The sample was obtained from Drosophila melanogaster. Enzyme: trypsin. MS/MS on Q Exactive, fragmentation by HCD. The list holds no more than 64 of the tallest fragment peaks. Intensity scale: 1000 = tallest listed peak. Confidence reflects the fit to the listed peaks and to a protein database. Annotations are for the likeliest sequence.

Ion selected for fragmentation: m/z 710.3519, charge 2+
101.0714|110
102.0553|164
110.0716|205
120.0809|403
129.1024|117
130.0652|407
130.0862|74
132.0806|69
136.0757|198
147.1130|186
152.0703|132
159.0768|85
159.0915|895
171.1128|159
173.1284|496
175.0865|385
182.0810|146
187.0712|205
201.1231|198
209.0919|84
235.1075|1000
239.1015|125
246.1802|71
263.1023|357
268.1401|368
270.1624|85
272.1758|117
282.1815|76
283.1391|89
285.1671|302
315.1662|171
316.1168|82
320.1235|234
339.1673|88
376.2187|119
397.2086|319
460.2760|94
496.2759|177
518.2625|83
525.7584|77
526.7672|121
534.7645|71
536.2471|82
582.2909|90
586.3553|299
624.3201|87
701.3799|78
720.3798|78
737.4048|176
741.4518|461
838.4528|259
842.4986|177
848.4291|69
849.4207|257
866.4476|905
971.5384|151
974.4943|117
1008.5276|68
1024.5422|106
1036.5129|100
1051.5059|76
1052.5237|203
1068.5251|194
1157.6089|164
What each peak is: a2 = 235.1075; y7 = 741.4518; imm F = 120.0809; b2 = 263.1023; int PALD = 397.2086; b3 = 320.1235; y1 = 147.1130; int PALDV = 496.2759; y8 = 842.4986; y11 = 1157.6089; imm E = 102.0553; y9 = 971.5384; y1-H2O = 129.1024; y4 = 460.2760; int PAL = 282.1815; y1-NH3 = 130.0862; y2 = 246.1802
Potential peptides: {"DFGEETPALDVVK": "99%"}
Formula: C63H98N14O23
Error: -2.6 ppm
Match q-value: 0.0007
Protein: Small ribosomal subunit protein eS12 (RpS12, P80455)
Organism: Drosophila melanogaster
Precursor neutral mass: 1418.689 Da